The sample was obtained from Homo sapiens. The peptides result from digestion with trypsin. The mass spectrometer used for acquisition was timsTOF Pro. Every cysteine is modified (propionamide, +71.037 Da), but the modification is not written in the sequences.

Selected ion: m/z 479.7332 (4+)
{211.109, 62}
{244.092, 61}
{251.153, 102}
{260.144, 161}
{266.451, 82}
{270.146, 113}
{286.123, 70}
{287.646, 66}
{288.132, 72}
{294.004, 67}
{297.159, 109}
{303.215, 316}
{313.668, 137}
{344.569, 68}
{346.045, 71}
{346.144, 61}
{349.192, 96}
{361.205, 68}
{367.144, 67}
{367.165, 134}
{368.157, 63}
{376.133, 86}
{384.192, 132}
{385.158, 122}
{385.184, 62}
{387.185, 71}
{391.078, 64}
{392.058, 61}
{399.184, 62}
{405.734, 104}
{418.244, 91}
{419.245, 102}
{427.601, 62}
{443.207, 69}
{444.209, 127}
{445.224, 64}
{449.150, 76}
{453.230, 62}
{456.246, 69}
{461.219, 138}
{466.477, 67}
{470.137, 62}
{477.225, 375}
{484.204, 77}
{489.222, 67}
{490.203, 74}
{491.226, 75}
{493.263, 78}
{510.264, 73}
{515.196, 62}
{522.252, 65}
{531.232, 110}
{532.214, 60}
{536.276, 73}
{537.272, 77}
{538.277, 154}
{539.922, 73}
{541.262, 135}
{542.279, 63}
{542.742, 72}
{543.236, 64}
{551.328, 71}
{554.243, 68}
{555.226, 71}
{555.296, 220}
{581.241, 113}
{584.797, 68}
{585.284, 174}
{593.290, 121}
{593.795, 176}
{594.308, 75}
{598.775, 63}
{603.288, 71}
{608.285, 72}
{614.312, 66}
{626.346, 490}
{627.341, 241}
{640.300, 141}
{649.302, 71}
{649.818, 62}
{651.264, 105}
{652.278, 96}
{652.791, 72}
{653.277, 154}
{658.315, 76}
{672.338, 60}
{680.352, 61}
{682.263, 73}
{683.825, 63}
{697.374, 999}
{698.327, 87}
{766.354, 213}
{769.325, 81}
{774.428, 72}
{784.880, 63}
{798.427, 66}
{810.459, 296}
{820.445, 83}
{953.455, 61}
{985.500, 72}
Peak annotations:
mz,ion
303.215,y2
418.244,y3
555.296,y4
626.346,y5
313.668,y5++
697.374,y6
349.192,y6++
810.459,y7
405.734,y7++
536.276,y9++
593.290,y10++
489.222,b4
538.277,y4-NH3
680.352,y6-NH3
649.302,y11-NH3++
297.159,b3-H2O
461.219,a4
376.133,internal NSC
444.209,internal IENS
593.795,y10++ M+1
Possible identities: {"NSLCIENSCIAAHDKR": "99%"}
Modifications: only the fixed ones | Calculated monoisotopic mass: 1914.9040 Da | Precursor mass error: -0.2 ppm | Share of listed intensity explained: 36% | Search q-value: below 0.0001 | Source protein: Transforming growth factor-beta-induced protein ig-h3 (TGFBI, Q15582) | Protein positions: 470-485 | Taxon: Homo sapiens | Residues whose order the peaks leave open: N1-C4, I5-E6, S8-C9, K15-R16